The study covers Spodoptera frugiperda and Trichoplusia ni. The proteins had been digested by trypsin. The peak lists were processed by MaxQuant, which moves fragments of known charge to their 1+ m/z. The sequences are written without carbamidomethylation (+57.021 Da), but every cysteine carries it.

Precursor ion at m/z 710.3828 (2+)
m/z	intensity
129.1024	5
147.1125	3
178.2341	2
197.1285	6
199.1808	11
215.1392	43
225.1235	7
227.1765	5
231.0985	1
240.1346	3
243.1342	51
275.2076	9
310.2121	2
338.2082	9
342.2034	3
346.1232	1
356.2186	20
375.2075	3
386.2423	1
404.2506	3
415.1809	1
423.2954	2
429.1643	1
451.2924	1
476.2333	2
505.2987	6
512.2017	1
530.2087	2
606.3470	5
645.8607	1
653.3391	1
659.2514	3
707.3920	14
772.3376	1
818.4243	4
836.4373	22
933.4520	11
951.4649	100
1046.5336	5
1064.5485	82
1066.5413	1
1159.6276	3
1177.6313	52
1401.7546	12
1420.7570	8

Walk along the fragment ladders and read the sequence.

From precursor m/z 710.3828 and charge 2+, the neutral mass comes to 1418.751 Da.

The y series goes from the C-terminus, and its starting value is water plus a proton (19.018):
y1 147.1125: +128.0947 = K
y2 275.2076: +128.0951 = K
y3 404.2506: +129.0430 = E
y4 505.2987: +101.0481 = T
y5 606.3470: +101.0483 = T
y6 707.3920: +101.0450 = T
y7 836.4373: +129.0453 = E
y8 951.4649: +115.0276 = D
y9 1064.5485: +113.0836 = L/I
y10 1177.6313: +113.0828 = L/I
Interval from the last y ion to the full peptide (MH+): 242.13 = a gap that could be E + L/I, or K + N

Start at 1.007 (a proton) and follow the b series from the N-terminus:
b2 243.1342: +242.1269 = a gap that could be E + L/I, or K + N
b3 356.2186: +113.0844 = L/I

Sequence with mass gaps: <242.1269>LLDETTTEKK. Mass does not tell L from I, so L stands for either.

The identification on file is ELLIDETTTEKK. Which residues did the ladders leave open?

- EL: calculated 242.127, observed 242.1269
The peptide's calculated mass is 1418.750 Da.

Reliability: 0.99
Fragment assignments: 951.4649 y8, 1064.5485 y9, 1177.6313 y10, 243.1342 b2, 215.1392 a2, 836.4373 y7, 356.2186 b3, 707.3920 y6, 199.1808 internal LL-CO, 933.4520 y8-H2O, 338.2082 b3-H2O, 275.2076 y2, 225.1235 b2-H2O, 505.2987 y4, 227.1765 internal LL, 606.3470 y5, 1046.5336 y9-H2O, 129.1024 y1-H2O, 818.4243 y7-H2O, 147.1125 y1, 342.2034 internal LID, 404.2506 y3, 1159.6276 y10-H2O, 476.2333 y8(2+), 645.8607 y11(2+), 386.2423 y3-H2O, 451.2924 b4-H2O, 346.1232 internal DET, 231.0985 internal ET